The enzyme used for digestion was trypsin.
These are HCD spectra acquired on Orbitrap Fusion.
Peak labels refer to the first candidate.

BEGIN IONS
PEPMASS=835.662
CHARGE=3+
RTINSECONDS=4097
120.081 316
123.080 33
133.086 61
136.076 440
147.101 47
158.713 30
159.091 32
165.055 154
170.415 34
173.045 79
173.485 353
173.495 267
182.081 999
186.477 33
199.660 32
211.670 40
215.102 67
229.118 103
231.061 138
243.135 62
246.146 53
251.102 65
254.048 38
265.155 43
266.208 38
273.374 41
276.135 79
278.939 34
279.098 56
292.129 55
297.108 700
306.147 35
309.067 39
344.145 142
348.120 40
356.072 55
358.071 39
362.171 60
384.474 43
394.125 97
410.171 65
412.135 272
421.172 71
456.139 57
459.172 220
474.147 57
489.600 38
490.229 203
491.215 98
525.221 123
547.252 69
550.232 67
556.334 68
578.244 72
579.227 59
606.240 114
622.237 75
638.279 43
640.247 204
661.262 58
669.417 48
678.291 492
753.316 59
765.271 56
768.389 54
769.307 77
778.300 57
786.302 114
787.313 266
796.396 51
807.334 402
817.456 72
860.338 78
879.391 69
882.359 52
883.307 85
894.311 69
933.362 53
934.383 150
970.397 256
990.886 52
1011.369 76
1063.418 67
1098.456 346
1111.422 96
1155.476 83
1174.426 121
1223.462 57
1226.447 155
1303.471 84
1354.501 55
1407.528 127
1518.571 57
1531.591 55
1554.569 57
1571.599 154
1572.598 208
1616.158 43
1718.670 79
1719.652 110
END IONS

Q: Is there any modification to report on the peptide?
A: No.

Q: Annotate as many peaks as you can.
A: y1 (182.081); y2 (297.108); y3 (412.135); y4 (525.221); y5 (640.247); y6 (787.313); y7 (934.383); y8 (1063.418); y12 (1407.528); b2 (215.102); b3 (362.171); b4 (490.229); b5 (547.252); b6 (678.291); b7 (807.334); b8 (970.397); b9 (1098.456); b10 (1155.476); b14 (1571.599); b15 (1718.670); y2-H2O (279.098); y3-H2O (394.125); y5-H2O (622.237); y6-H2O (769.307); b6-NH3 (661.262); b14-NH3 (1554.569); int DL (229.118); int DD (231.061); int FQ (276.135); int YQ (292.129); int DLD (344.145); int FFD (410.171); int EYQ (421.172); int DLDD (459.172); int FDLD (491.215); imm. F (120.081); imm. Y (136.076); b14+i (1572.598)

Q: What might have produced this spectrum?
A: VDFQGMEYQGGDDEFFDLDDY, probability 99%

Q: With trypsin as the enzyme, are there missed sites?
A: No site was missed.

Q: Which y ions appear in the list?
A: y1, y2, y3, y4, y5, y6, y7, y8 and y12.

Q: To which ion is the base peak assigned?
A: It is y1 at m/z 182.081: the last residue (Y), charge 1+.